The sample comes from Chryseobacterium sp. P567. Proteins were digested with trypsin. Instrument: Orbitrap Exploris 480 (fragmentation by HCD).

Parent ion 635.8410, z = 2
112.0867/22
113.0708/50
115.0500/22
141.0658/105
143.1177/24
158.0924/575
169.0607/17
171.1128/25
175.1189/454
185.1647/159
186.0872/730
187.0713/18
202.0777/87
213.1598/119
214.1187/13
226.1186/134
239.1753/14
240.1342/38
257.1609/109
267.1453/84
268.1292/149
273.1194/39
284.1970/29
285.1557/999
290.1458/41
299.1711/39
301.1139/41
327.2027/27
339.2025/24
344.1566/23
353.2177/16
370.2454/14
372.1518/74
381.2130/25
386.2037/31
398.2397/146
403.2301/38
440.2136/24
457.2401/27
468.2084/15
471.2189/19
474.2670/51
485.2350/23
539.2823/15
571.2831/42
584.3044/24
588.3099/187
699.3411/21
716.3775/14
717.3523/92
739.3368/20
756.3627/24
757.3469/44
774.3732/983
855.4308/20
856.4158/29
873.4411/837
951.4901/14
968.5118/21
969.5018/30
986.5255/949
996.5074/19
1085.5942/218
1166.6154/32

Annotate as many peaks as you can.
- imm(R-NH3), 112.0867
- AV-CO internal, 143.1177
- a2+, 158.0924
- b2-NH3+, 169.0607
- AV internal, 171.1128
- y1+, 175.1189
- VL-CO internal, 185.1647
- b2+, 186.0872
- GE internal, 187.0713
- VL internal, 213.1598
- a3+, 257.1609
- b3-H2O+, 267.1453
- b3-NH3+, 268.1292
- y2-NH3+, 273.1194
- AVL internal, 284.1970
- b3+, 285.1557
- y2+, 290.1458
- NAL internal, 299.1711
- GEN internal, 301.1139
- a4+, 370.2454
- GENA internal, 372.1518
- b4-NH3+, 381.2130
- y3-NH3+, 386.2037
- b4+, 398.2397
- y3+, 403.2301
- y4-NH3+, 457.2401
- y4+, 474.2670
- y5-NH3+, 571.2831
- y5+, 588.3099
- y6-H2O+, 699.3411
- y6+, 717.3523
- y7-H2O+, 756.3627
- y7-NH3+, 757.3469
- y7+, 774.3732
- y8-H2O+, 855.4308
- y8-NH3+, 856.4158
- y8+, 873.4411
- y9-H2O+, 968.5118
- y9-NH3+, 969.5018
- y9+, 986.5255
- y10+, 1085.5942

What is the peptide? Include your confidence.
1. NAVLVGENALDR [0.99]

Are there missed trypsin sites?
None.

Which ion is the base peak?
The peak at m/z 285.1557 belongs to b3+, i.e. the first 3 residues (NAV), charge 1+.